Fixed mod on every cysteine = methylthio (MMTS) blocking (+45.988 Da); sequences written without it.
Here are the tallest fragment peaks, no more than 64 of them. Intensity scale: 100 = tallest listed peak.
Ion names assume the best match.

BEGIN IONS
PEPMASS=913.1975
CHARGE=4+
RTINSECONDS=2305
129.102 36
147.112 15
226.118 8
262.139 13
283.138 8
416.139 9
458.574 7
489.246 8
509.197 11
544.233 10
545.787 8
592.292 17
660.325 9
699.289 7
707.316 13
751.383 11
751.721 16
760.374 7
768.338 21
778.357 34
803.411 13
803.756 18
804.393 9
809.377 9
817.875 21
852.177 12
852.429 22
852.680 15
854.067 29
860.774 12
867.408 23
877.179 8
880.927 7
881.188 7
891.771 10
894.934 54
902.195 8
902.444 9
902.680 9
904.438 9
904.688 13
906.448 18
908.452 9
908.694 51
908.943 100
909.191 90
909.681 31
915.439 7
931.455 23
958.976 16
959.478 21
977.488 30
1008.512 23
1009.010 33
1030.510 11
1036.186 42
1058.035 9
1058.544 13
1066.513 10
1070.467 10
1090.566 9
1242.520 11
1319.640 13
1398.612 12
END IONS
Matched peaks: 147.112 = y1, 262.139 = y2, 592.292 = y6, 707.316 = y7, 778.357 = y8, 906.448 = y9, 977.488 = y10, 489.246 = y10^2, 1090.566 = y11, 545.787 = y11^2, 1319.640 = y13, 660.325 = y13^2, 760.374 = y15^2, 894.934 = y18^2, 958.976 = y19^2, 1058.035 = y21^2, 751.383 = y22^3, 803.411 = y24^3, 860.774 = y26^3, 1036.186 = y31^3, 852.177 = y34^4, 880.927 = y35^4, 416.139 = b4, 544.233 = b5, 1070.467 = b10, 1242.520 = b12, 1398.612 = b14, 768.338 = b15^2, 817.875 = b16^2, 867.408 = b17^2, 931.455 = b18^2, 854.067 = b25^3, 891.771 = b26^3, 915.439 = b27^3, 129.102 = y1-H2O, 959.478 = y10-H2O, 809.377 = b8-NH3, 908.694 = precursor-H2O^4, 908.943 = precursor-NH3^4, 751.721 = y22^3 13C, 852.429 = y34^4 13C, 852.680 = y34^4 13C2, 909.191 = precursor-NH3^4 13C, 1058.544 = y21^2 13C
Candidate: EDGNKPGKEDGN[Deamidated]GVHVVKPGDTVNDIAKAN[Deamidated]GTTADK (85%)
Modified residues: deamidation on N12 and deamidation on N30; Molecular formula: C151H245N45O60; Share of listed intensity explained: 79%; Protein: Immunoglobulin G-binding protein A (spa, P38507); Observed mass: 3648.761 Da

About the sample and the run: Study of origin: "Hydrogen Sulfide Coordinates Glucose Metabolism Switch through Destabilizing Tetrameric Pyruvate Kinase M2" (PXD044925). The sample originates from Homo sapiens. Sample conditions: strain: MDA-MB-231; material: cell lysate; treatment: sodium hydrosulfide (NaHS); dose: 100 nM for 30 min; extract: anti-PKM2 immunoprecipitation. For digestion, trypsin was used. Fragmentation type: HCD.